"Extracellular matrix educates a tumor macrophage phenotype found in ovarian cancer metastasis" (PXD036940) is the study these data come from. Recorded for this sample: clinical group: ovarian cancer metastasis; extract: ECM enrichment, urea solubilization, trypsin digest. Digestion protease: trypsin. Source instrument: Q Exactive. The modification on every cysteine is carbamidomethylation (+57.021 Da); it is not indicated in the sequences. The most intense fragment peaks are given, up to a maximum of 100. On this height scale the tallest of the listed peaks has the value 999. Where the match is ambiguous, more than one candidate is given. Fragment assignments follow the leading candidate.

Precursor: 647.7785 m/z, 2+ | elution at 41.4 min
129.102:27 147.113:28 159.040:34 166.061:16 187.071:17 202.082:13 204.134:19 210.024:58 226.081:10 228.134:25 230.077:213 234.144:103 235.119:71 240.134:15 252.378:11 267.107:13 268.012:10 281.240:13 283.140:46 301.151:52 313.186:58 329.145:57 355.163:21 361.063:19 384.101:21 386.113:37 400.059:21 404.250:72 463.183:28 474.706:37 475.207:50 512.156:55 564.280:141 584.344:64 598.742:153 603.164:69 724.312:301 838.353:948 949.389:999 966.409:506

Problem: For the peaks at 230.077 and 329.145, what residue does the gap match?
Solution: They sit 99.068 apart, and that matches valine (V) (residue mass 99.068).

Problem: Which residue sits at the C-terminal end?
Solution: Lysine [K].

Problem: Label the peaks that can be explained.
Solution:
147.113 → y1 +K
234.144 → y2 +S
404.250 → y4 +GI
564.280 → y5 +C
724.312 → y6 +C
838.353 → y7 +N
966.409 → y8 +Q
159.040 → b1 +[Carbamyl]-D
230.077 → b2 +A
329.145 → b3 +V
129.102 → y1-H2O
949.389 → y8-NH3
474.706 → y8-H2O²⁺
202.082 → a2
301.151 → a3
228.134 → int(VQ)

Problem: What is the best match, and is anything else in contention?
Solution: [Carbamyl]-DAVQNCCGISK [strong]

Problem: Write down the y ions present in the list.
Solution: y1, y2, y4, y5, y6, y7 and y8.

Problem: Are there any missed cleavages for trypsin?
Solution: None present.

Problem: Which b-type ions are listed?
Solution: b1, b2 and b3.